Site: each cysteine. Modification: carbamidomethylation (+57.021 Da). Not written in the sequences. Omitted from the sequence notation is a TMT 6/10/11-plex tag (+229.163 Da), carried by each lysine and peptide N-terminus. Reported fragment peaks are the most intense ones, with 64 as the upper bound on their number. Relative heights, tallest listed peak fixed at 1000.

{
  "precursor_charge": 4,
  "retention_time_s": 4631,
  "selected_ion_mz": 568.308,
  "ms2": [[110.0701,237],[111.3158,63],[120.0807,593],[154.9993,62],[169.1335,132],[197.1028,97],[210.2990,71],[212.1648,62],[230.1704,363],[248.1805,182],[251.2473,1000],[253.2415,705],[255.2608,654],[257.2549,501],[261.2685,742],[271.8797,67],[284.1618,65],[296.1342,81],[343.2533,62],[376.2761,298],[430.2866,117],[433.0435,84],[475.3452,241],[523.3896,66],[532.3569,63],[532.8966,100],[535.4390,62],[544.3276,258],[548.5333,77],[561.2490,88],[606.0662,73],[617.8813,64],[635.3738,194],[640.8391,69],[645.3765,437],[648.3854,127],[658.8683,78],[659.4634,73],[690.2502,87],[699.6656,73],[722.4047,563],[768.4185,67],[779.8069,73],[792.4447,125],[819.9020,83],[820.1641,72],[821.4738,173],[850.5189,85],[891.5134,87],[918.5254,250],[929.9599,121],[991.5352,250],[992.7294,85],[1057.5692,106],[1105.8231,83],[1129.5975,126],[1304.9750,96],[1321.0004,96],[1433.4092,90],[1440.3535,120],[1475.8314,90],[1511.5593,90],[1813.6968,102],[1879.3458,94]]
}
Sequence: LSNTFQAHSHPVSCVK
Assignment confidence: almost certain, 99%
Formula: C94[13C]8H162N26[15N]2O28S
Calculated mass: 2269.2043 Da
Explained intensity: 37%
Cleavages seen: 12 of 15
Source protein: Sperm-associated antigen 16 protein (MGAL_10B035257, A0A8B6CBF6)
Species: Mytilus galloprovincialis
Stretches of unproven order: Q6-A7, H8-H10
Labelled peaks:
110.0701: immonium H
120.0807: immonium F
230.1704: whole tag
284.1618: PVS internal
296.1342: AHS internal
343.2533: b1
376.2761: y1
430.2866: b2
475.3452: y2
544.3276: b3
635.3738: y3
645.3765: b4
722.4047: y4
792.4447: b5
821.4738: y5
918.5254: y6
991.5352: b7

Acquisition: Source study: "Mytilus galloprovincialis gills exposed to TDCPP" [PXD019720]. In terms of species, the sample is from Mytilus galloprovincialis. Experimental condition: run type: fraction series; material: gills; mixed conditions: control, solvent control (acetone) and TDCPP 10 µg/L at 7 and 28 days; extract: high pH reversed-phase peptide fraction; fraction: fraction 8. For digestion, trypsin was used. Instrument: LTQ Orbitrap Elite.